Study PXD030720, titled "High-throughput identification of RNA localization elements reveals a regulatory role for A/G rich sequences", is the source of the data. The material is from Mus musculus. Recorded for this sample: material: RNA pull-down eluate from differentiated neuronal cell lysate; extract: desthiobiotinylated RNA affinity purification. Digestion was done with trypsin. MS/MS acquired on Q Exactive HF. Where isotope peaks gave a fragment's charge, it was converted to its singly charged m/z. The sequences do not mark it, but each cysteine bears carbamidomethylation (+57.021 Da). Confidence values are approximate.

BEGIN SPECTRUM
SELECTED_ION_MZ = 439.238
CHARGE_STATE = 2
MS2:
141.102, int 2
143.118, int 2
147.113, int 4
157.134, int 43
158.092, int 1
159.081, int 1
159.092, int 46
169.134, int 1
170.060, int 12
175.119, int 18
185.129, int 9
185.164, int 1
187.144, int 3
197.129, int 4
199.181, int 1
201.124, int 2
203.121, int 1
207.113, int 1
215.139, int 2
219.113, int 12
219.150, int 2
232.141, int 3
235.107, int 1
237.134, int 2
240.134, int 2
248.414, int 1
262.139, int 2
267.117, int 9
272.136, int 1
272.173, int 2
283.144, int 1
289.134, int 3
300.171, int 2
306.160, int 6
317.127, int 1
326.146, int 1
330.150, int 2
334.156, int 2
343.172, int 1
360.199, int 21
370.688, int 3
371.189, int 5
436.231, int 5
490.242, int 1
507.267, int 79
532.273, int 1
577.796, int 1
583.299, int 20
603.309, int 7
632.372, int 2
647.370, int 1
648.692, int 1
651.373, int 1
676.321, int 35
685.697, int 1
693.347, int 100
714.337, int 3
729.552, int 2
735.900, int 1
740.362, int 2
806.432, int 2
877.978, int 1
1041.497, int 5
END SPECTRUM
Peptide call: ALWFQGR [very high, 99%]
Mods: none
Calculated monoisotopic mass: 876.4606 Da
Matched intensity: 72%
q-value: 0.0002
Fragment assignments:
  175.119 y1
  232.141 y2
  360.199 y3
  507.267 y4
  693.347 y5
  806.432 y6
  185.129 b2
  158.092 y1-NH3
  343.172 y3-NH3
  490.242 y4-NH3
  676.321 y5-NH3
  157.134 a2
  272.173 internal LW-CO
  300.171 internal LW
  306.160 internal WF-CO
  334.156 internal WF
  159.092 imm W